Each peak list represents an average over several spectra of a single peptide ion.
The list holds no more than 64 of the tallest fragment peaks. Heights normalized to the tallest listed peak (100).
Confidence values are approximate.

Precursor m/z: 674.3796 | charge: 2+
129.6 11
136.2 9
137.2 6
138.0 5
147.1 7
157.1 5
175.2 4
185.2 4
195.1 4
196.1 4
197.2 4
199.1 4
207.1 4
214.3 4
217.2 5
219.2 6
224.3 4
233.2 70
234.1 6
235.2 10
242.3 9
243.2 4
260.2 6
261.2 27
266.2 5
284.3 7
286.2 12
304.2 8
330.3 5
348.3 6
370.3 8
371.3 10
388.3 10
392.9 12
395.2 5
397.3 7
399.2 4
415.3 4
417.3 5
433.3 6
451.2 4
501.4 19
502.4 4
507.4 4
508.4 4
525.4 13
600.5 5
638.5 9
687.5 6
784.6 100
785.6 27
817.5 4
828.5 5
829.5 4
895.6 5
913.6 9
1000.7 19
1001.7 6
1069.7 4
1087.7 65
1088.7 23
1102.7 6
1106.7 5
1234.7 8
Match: IFSSEPSVLQLK (high)
Calculated monoisotopic mass: 1346.7446 Da | Bonds covered: 11 of 11 | Order taken from the database: none
What each peak is:
147.1	y1
233.2	a2
242.3	y2-18
260.2	y2
261.2	b2
330.3	b3-18
348.3	b3
370.3	y3-18
371.3	y3-17
388.3	y3
392.9	y7^2+
417.3	b4-18
501.4	y4
502.4	y4 isotope
600.5	y5
687.5	y6
784.6	y7
785.6	y7 isotope
895.6	y8-18
913.6	y8
1000.7	y9
1001.7	y9 isotope
1069.7	y10-18
1087.7	y10
1088.7	b10
1234.7	y11

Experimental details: Source organism: Zea mays. Precursors were fragmented using HCD. Expect fragment mass errors of up to 0.5 m/z.